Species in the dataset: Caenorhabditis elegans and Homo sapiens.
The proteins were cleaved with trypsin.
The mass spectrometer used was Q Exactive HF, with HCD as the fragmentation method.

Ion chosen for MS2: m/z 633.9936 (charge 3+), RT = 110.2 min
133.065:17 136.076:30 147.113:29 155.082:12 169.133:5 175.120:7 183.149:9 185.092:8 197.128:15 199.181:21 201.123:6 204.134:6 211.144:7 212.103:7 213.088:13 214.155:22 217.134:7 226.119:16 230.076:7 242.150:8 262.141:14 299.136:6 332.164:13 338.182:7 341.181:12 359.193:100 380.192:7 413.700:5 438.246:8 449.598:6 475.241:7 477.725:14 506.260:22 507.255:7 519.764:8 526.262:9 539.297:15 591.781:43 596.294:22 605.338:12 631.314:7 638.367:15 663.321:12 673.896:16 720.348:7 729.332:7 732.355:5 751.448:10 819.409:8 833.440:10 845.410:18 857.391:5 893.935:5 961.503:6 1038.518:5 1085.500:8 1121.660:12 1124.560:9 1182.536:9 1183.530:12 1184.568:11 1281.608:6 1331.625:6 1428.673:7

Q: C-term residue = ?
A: K, lysine.

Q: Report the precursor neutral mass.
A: That works out to 1898.959 Da: (m/z − 1.00728) × 3.

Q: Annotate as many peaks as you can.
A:
y1+ 147.113
y2+ 262.141
y3+ 359.193
y4+ 506.260
y6+ 720.348
y7+ 833.440
y8+ 961.503
y9+ 1124.560
y10++ 631.314
y15++ 845.410
y16++ 893.935
y16+++ 596.294
b2+ 211.144
y3-H2O+ 341.181
b8-NH3++ 380.192
a2+ 183.149
int PGG 212.103
int PGGS 299.136
int PGGSVQ 526.262
immonium Y 136.076

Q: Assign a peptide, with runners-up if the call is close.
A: {"IPGGSVQHYQIDVFPDK": "confident, 99%"}